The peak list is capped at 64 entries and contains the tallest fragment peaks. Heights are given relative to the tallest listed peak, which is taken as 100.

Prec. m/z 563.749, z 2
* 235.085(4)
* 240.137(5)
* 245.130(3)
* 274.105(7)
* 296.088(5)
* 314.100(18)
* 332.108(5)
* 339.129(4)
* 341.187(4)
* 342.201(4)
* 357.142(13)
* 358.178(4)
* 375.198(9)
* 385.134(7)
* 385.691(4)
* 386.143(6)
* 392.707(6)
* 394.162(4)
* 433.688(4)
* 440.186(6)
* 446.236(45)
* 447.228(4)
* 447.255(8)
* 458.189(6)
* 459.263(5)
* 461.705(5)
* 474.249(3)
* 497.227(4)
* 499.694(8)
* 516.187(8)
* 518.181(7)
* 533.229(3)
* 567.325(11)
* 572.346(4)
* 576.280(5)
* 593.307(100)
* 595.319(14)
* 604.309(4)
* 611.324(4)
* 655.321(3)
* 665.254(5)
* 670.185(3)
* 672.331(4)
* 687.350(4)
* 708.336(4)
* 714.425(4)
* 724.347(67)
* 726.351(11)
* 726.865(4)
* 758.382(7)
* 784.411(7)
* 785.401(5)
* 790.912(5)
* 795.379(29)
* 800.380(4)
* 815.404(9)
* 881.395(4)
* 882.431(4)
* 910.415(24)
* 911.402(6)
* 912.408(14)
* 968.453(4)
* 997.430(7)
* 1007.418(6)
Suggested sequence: ESDAMFAAER
ID confidence: 0.99
Other candidates: nothing close
PTMs: none
Monoisotopic mass: 1125.4761 Da
Intensity explained: 54%
Cleavages seen: 7 of 9
Source protein: Hepatocyte growth factor-regulated tyrosine kinase substrate (HGS, O14964)
Species: Homo sapiens
Fragment ions:
  593.307 y5
  724.347 y6
  446.236 y4
  795.379 y7
  910.415 y8
  314.100 b3-H2O
  375.198 y3
  274.105 internal-SDA
  997.430 y9
  385.134 b4-H2O
  332.108 b3
  576.280 y5-NH3
  358.178 y3-NH3

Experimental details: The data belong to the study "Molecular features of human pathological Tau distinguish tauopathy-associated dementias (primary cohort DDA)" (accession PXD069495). This sample is of Homo sapiens origin. Cortex homogenised, sarkosyl-insoluble fraction isolated by ultracentrifugation, FASP trypsin digestion with acrylamide alkylation, C18 desalting; nanoElute C18 90 min gradient on timsTOF Pro in DDA-PASEF mode. The sample: material: cerebral cortex; clinical group: Alzheimer disease; extract: sarkosyl-insoluble fraction. Proteins were subjected to digestion with trypsin. These spectra were measured on timsTOF Pro.